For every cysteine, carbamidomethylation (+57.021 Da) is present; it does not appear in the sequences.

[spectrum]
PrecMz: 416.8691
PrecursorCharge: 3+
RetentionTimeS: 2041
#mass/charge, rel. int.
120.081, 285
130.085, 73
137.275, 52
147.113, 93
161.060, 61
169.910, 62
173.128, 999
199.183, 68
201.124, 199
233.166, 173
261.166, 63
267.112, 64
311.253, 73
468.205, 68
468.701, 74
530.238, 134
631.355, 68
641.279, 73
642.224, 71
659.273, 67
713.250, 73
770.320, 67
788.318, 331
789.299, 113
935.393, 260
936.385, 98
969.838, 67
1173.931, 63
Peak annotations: [(147.11, "y1"), (530.24, "y4"), (659.27, "y5"), (788.32, "y6"), (935.39, "y7"), (468.21, "y7^2"), (201.12, "b2"), (130.09, "y1-NH3"), (641.28, "y5-H2O"), (770.32, "y6-H2O"), (173.13, "a2"), (120.08, "imm F")]
Call: SIIFEEHMDK (0.99)
Monoisotopic mass: 1247.5856 Da | Share of listed intensity explained: 68% | Cleavages seen: 6 of 9 | Protein: 3-hydroxyisobutyryl-CoA hydrolase, mitochondrial (Hibch, Q8QZS1) | Position in protein: 257-266 | Species: Mus musculus

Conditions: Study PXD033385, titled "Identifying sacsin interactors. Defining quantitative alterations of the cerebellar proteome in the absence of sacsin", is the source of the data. Organisms in this study: Homo sapiens and Mus musculus. The sample: strain: C57BL/6; material: cerebellum; genotype: Sacs knockout; extract: whole tissue lysate (8 M urea); method: Orbitrap Exploris 480. Protein cleavage by trypsin. Peptides were fragmented with HCD.